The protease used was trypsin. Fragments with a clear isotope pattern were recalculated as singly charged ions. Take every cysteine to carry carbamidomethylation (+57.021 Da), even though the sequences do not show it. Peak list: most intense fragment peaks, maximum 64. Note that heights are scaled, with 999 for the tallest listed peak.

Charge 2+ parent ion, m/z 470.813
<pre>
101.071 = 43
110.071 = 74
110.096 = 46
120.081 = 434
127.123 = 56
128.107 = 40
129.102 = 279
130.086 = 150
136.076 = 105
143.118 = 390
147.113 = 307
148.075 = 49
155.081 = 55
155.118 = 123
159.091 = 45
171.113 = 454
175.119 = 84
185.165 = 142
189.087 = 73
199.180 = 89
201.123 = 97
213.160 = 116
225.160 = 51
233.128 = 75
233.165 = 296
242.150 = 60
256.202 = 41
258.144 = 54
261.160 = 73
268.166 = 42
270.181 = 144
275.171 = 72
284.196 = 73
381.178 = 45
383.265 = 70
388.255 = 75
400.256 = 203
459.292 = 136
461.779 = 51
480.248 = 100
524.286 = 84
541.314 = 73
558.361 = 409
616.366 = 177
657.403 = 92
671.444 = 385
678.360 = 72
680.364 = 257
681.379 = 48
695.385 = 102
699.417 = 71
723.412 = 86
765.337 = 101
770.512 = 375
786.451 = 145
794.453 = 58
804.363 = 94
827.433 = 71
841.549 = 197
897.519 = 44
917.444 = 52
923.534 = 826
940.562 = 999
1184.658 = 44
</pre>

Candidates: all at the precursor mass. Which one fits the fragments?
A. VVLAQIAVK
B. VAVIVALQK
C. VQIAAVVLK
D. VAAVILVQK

B fits best. Matched fragment ions of the b and y series: 4 for A, 11 for B, 2 for C and 6 for D.

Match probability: 0.99
Labelled peaks:
147.113	y1
275.171	y2
388.255	y3
459.292	y4
558.361	y5
671.444	y6
770.512	y7
841.549	y8
171.113	b2
270.181	b3
383.265	b4
129.102	y1-H2O
130.086	y1-NH3
258.144	y2-NH3
143.118	a2
284.196	int. AVI
101.071	imm(Q)